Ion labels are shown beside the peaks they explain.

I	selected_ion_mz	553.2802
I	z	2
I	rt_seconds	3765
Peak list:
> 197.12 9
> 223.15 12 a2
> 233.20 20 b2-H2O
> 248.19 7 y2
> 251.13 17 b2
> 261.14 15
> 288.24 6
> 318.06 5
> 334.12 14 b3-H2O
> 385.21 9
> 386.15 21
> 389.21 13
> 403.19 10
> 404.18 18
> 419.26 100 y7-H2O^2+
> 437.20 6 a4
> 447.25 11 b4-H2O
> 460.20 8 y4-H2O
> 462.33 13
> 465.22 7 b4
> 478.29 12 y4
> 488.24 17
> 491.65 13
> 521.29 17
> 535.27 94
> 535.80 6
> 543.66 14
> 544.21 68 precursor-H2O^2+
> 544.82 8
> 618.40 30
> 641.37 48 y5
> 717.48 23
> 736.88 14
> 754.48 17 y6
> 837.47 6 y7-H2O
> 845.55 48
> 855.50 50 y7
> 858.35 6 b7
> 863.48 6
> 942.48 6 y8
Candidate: YSTIYMVTK
Assignment confidence: 99%
Modifications: none
Elemental formula: C51H80N10O15S
Explained intensity: 50%
Cleavages seen: 6 of 8
Source protein: Clathrin heavy chain linker core motif domain-containing protein (AB1Y20_005213, A0AB34J3M4)
Species: Prymnesium parvum

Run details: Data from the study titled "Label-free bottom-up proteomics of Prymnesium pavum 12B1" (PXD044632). Sample species: Prymnesium parvum. For digestion, trypsin was used. MS instrument: Orbitrap Fusion | fragmentation: CID. Fragment masses are of low resolution, good to about 0.5 m/z.